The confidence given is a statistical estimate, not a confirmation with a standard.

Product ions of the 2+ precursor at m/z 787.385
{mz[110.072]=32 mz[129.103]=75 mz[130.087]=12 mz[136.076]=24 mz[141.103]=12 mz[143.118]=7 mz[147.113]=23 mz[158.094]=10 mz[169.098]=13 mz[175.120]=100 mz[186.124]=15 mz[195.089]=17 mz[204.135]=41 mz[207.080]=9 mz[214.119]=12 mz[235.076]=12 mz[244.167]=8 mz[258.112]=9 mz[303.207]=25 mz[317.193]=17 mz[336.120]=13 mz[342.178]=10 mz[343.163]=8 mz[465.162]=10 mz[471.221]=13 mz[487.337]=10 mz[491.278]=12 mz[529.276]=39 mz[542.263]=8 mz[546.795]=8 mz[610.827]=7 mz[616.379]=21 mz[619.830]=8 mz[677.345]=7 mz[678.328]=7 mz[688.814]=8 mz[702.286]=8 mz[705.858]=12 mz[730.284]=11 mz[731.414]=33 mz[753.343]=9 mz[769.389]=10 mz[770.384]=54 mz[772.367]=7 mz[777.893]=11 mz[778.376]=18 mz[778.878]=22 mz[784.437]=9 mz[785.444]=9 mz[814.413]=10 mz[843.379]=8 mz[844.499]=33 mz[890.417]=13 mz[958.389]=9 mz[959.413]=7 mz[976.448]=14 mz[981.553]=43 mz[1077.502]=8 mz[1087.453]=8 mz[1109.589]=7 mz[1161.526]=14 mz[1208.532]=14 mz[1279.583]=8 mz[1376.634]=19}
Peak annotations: 110.072: H immonium | 136.076: Y immonium | 158.094: y(1)-NH3 | 175.120: y(1) | 258.112: int. EQ | 336.120: b(3) | 465.162: b(4) | 487.337: y(4) | 491.278: y(8) 2+ | 546.795: y(9)-NH3 2+ | 610.827: y(10)-H2O 2+ | 616.379: y(5) | 619.830: y(10) 2+ | 677.345: y(11) 2+ | 702.286: a(6) | 705.858: y(12) 2+ | 730.284: b(6) | 731.414: y(6) | 778.376: precursor-H2O 2+ | 778.878: precursor-NH3 2+ | 843.379: b(7) | 844.499: y(7) | 958.389: b(8) | 981.553: y(8) | 1087.453: b(9)
Call: YGDEQHLDEALKR
Probability: 0.99
Close rivals: none found
Bonds covered: 10 of 12
Residues the ladder does not order: A10-K12
Probably mixed in: AKPASSGSPWYGPDR [z=2] - 890.417: y(7) | 1208.532: y(11) | 1279.583: y(12) | 1376.634: y(13)

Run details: Digestion: trypsin. How were the ions fragmented? By HCD.